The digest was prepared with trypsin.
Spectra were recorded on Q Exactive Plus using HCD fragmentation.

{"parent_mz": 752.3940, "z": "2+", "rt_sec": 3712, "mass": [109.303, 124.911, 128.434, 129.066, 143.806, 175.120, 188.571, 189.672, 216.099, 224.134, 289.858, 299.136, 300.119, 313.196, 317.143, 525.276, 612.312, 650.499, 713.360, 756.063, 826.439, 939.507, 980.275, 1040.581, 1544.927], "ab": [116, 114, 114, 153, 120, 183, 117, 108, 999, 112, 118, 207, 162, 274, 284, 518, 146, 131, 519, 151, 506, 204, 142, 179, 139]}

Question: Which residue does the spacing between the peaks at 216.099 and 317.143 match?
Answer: Between the peaks lies a gap of 101.044, matching threonine (T), for which the residue mass is 101.048.

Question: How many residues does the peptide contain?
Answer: Peptide length = 14 residues.

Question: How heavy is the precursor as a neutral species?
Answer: The neutral mass is 1502.773 Da, from (m/z − 1.00728) × 2.

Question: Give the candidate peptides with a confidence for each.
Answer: TNTFTLLTSPDSAK(+8.01)
How sure: firm

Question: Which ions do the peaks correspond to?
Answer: 216.099 b2 | 299.136 b3-H2O | 300.119 b3-NH3 | 313.196 y3 | 317.143 b3 | 525.276 y5 | 612.312 y6 | 713.360 y7 | 826.439 y8 | 939.507 y9 | 1040.581 y10

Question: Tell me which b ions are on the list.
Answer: b2 and b3.

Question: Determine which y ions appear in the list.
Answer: y3, y5, y6, y7, y8, y9 and y10.